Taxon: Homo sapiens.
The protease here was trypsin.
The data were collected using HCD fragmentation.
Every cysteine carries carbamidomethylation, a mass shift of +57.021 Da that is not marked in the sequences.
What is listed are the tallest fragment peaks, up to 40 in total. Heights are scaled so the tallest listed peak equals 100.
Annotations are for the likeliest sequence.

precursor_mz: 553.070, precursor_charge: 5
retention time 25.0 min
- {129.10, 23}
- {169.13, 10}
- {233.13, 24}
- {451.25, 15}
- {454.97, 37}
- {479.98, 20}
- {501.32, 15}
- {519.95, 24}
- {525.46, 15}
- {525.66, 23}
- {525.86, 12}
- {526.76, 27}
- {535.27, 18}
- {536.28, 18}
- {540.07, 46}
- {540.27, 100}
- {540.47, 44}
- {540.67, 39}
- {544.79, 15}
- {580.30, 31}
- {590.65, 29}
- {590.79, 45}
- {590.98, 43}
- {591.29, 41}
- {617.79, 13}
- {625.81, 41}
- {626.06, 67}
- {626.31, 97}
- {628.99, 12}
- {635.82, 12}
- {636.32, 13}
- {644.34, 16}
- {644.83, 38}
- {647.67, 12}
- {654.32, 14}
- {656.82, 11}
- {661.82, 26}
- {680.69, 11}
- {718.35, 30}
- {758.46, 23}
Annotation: 129.10 b2^2; 501.32 y4; 536.28 b9^2; 544.79 y10^2; 580.30 y11^2; 591.29 b10-H2O^2; 635.82 b11^2; 636.32 y12-NH3^2; 644.83 y12^2; 654.32 y19^3; 758.46 y7
Assignment: KKEEREAEAQAAMEANSEGSLTRPK as its M+1 isotope, probability 60%; alternatively KKEEREAEAQ[Deamidated]AAMEANSEGSLTRPK, probability 30%
A deamidated peptide is hard to tell from a heavier isotope of the unmodified one.
Protein match: Complexin-1 (CPLX1, O14810)
Taxon: Homo sapiens
Neutral mass: 2760.314 Da (M+1 peak)